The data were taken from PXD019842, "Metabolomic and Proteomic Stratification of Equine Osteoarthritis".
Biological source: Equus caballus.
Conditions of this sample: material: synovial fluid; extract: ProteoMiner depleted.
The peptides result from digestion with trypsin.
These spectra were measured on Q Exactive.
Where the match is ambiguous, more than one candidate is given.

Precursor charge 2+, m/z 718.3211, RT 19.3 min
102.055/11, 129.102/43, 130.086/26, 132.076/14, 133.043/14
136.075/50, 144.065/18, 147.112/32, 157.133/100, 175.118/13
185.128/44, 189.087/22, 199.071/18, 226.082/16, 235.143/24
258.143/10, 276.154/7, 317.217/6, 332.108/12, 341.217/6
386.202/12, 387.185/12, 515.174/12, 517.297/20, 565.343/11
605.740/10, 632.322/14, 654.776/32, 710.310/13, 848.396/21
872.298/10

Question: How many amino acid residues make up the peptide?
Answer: The peptide is 12 residues long.

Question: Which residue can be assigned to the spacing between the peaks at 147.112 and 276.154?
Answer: The difference is 129.042, which corresponds to glutamate (E), residue mass 129.043.

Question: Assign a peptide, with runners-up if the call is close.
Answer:
1. ALENC[Carbamidomethyl]SEDLQEK - high, 99%

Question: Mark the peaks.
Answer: 102.055 is E immonium, 129.102 is y1-H2O, 130.086 is y1-NH3, 133.043 is C(cam) immonium, 147.112 is y1, 157.133 is a2, 185.128 is b2, 258.143 is y2-H2O, 276.154 is y2, 332.108 is internal SED, 386.202 is y3-H2O, 387.185 is y3-NH3, 517.297 is y4, 632.322 is y5, 848.396 is y7

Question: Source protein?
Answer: Carbonyl reductase 3 (A0A3Q2GWW8), residues 157 to 168 (not unique: other genes encoding it, 1).